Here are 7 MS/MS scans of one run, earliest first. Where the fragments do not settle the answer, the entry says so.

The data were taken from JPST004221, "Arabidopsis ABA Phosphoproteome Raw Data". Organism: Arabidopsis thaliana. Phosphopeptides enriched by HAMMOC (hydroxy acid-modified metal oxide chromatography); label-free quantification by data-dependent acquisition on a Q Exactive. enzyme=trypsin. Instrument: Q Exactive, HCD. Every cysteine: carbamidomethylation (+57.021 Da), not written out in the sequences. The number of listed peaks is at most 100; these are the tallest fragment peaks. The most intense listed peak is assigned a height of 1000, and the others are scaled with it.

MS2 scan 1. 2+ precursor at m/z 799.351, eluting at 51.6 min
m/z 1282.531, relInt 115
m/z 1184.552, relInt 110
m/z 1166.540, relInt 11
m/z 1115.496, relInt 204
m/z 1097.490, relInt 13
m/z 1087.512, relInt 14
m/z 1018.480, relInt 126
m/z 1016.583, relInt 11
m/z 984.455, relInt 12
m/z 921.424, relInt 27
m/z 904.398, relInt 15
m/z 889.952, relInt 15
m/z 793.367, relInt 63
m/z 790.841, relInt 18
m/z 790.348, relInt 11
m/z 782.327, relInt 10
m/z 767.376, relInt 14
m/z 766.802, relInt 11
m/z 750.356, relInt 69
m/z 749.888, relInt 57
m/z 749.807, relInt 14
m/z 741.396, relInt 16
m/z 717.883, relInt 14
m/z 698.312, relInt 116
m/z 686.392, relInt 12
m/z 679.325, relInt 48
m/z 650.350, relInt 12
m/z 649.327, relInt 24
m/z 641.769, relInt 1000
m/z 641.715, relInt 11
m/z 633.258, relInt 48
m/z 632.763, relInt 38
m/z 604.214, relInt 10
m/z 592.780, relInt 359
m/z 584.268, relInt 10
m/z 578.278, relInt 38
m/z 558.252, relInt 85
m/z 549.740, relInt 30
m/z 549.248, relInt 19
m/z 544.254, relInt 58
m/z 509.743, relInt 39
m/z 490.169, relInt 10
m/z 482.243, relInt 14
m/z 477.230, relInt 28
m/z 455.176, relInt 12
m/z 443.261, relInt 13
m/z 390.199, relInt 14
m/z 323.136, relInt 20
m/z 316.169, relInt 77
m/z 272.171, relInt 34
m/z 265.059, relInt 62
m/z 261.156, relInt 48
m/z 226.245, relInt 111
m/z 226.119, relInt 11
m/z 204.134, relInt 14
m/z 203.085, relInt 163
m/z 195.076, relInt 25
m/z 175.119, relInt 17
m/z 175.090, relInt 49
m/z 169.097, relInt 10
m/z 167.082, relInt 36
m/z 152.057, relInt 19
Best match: no confident match

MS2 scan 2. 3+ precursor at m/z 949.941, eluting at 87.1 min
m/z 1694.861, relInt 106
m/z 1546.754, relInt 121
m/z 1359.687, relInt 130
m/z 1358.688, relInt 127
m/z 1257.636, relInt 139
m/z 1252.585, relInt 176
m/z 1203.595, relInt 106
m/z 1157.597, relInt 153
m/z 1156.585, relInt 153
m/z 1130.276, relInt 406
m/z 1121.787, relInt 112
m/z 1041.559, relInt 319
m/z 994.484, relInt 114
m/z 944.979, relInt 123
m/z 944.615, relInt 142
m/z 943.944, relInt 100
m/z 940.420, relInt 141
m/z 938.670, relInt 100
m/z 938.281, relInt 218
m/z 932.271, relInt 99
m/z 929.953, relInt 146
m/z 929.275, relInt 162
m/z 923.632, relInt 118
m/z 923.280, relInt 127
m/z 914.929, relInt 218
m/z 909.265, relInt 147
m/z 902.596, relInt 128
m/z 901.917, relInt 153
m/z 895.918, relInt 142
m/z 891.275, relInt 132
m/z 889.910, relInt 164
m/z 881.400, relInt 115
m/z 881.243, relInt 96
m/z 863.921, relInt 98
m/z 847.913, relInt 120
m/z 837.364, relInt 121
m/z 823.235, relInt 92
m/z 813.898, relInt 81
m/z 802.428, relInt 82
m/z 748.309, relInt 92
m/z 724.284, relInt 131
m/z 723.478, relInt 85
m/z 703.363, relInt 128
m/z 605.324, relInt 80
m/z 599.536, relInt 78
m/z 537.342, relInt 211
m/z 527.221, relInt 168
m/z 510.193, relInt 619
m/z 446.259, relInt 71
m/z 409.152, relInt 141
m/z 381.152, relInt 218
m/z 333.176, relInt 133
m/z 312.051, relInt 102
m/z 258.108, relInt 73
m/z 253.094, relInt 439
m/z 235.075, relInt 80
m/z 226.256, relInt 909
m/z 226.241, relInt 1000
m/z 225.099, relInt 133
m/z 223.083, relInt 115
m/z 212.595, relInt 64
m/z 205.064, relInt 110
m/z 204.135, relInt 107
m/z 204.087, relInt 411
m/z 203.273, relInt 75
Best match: no peptide assigned

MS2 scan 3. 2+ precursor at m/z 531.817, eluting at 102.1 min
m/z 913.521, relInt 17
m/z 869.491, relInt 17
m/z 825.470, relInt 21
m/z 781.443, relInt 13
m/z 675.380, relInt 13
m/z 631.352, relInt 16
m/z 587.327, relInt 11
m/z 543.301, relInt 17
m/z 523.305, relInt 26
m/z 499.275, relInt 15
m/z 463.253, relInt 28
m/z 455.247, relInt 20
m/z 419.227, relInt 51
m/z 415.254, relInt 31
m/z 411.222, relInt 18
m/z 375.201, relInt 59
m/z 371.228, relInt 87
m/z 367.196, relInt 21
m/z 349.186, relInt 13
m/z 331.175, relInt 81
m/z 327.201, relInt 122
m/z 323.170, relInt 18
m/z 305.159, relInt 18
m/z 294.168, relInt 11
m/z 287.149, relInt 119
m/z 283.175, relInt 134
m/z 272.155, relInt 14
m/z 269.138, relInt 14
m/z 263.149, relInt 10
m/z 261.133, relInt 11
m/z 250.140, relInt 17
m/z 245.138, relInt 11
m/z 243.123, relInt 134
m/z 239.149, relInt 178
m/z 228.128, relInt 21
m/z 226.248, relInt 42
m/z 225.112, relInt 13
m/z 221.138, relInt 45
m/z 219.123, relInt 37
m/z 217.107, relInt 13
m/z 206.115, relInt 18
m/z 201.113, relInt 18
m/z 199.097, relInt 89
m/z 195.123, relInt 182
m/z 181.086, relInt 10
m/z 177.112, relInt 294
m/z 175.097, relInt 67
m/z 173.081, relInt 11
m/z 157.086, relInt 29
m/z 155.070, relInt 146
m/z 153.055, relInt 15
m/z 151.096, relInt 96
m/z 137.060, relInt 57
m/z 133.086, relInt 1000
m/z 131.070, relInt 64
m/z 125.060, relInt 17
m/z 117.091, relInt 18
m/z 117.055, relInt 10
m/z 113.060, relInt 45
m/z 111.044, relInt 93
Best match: no confident match

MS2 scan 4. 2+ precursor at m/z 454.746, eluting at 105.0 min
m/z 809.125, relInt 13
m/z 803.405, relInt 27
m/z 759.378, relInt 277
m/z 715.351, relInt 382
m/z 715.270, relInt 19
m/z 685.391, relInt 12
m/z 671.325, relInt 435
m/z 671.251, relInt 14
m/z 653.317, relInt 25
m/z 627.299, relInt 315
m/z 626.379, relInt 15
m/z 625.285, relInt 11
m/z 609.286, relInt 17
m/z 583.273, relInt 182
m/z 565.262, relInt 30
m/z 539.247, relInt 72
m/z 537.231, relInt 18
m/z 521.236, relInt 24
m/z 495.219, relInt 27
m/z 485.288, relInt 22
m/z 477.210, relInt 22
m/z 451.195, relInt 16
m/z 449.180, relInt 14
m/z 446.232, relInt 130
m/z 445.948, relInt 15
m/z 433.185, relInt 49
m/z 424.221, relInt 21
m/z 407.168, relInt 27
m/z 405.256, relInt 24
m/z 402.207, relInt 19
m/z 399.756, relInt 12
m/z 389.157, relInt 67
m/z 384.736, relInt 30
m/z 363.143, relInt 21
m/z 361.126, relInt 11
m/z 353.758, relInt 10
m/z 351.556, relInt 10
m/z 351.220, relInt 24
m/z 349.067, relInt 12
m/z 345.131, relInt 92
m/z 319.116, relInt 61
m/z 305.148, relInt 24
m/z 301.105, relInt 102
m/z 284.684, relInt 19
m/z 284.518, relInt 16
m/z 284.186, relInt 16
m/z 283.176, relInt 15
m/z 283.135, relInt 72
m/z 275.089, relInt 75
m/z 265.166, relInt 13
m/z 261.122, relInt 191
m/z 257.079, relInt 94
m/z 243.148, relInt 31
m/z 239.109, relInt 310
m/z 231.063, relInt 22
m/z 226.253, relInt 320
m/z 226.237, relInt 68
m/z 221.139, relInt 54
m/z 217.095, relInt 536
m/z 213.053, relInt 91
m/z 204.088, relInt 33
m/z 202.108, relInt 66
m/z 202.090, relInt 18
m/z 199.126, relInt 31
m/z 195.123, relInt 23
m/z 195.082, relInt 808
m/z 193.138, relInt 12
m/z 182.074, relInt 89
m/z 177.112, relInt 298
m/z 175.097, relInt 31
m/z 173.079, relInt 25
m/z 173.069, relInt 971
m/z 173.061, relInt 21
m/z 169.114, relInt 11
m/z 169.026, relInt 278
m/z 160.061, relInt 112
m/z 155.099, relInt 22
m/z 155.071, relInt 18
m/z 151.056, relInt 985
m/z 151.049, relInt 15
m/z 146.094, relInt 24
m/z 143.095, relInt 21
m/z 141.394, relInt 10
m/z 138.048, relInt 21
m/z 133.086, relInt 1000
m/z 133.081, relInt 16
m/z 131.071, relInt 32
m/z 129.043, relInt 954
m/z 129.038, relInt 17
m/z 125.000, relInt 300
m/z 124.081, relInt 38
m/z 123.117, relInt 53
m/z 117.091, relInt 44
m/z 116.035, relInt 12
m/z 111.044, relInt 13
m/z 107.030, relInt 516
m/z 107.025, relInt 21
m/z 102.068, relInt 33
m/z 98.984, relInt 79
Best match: no peptide assigned

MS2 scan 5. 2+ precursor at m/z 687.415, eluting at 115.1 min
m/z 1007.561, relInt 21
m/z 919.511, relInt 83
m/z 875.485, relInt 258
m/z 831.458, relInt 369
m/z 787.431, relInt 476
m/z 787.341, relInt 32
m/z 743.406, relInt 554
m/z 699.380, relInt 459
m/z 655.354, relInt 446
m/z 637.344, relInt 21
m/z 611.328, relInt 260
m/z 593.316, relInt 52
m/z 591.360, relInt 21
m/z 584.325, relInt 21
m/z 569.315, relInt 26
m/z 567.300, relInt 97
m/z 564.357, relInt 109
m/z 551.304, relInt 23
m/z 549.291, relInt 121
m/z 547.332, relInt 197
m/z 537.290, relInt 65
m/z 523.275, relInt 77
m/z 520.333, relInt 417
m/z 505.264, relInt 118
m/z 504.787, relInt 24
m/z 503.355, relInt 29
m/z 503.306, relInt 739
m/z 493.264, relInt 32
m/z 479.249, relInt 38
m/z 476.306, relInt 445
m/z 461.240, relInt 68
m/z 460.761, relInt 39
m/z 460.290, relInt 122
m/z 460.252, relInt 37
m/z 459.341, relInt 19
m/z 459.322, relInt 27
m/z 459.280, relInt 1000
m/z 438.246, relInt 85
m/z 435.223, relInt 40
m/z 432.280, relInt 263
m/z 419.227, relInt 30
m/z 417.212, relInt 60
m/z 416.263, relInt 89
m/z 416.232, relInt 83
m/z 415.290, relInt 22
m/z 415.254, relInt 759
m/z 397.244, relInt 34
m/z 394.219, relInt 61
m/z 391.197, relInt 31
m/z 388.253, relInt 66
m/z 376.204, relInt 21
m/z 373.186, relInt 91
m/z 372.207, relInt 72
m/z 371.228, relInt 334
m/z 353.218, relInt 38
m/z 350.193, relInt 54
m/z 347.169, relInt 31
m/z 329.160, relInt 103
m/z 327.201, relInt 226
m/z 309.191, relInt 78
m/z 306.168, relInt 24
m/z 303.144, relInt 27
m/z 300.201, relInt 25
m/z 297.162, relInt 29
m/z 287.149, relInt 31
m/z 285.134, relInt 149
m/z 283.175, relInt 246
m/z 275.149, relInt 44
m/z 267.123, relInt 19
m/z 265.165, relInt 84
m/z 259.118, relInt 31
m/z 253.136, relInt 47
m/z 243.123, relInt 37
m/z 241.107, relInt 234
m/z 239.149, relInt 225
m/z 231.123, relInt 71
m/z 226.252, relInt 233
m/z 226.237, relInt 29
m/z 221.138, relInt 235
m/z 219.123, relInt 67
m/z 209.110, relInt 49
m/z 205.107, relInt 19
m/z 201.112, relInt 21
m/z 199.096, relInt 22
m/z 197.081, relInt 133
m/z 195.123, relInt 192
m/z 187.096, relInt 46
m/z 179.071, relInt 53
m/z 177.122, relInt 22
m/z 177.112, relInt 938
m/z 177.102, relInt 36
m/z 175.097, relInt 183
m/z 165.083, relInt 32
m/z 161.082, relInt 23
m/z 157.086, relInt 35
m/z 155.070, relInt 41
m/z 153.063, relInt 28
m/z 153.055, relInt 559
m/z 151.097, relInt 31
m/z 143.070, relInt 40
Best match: no reliable match

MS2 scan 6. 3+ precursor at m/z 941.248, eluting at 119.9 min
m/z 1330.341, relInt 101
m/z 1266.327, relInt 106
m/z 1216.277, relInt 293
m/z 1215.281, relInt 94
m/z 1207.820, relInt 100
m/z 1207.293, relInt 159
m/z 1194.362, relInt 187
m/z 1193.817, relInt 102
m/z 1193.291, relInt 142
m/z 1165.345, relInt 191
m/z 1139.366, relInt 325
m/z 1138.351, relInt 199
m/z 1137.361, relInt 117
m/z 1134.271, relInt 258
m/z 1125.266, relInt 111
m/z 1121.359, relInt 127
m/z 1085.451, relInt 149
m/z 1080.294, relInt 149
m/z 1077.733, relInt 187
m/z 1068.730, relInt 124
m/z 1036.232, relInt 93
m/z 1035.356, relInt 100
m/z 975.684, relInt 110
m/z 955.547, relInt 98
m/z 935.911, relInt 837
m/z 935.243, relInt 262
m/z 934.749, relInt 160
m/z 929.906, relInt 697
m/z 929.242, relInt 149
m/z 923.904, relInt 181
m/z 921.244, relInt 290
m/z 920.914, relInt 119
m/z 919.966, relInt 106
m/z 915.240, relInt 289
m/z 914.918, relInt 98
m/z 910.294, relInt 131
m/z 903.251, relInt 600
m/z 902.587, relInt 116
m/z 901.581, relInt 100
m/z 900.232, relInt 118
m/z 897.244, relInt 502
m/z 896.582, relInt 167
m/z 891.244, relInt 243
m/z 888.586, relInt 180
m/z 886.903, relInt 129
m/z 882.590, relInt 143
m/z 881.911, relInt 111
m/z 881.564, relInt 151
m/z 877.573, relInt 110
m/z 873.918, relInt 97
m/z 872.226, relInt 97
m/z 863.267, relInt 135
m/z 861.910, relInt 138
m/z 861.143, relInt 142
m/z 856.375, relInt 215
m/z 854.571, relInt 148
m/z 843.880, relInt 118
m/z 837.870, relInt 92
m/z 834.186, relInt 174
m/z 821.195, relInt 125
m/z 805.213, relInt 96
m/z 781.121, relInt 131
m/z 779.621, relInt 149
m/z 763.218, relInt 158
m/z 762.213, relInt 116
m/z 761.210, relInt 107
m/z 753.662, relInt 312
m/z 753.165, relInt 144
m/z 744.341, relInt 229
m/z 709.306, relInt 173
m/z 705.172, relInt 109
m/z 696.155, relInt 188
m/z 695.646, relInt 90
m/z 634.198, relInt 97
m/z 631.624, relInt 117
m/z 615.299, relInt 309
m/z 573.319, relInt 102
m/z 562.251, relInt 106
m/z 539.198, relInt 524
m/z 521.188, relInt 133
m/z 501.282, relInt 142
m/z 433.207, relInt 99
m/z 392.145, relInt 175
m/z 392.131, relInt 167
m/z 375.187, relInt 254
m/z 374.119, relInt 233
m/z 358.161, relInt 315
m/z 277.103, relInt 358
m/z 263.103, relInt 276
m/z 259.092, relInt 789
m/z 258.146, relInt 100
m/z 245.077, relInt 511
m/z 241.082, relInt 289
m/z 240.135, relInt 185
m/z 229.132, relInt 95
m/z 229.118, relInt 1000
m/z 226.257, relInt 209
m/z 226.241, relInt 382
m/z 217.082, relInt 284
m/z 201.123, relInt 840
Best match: unassigned

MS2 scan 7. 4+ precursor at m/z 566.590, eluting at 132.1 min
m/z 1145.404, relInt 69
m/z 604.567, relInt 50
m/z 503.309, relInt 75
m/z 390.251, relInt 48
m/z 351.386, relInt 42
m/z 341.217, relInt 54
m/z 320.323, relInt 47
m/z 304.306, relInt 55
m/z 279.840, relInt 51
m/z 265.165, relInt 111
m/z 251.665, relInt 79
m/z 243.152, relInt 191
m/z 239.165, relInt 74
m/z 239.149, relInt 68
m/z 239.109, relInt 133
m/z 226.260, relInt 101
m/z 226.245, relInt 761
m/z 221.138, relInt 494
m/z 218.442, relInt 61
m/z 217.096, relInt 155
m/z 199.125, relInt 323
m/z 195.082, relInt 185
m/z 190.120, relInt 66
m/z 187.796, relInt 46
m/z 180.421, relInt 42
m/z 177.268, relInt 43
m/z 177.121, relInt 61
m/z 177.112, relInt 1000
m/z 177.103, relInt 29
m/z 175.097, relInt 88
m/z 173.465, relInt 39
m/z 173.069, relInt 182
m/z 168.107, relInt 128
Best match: no reliable match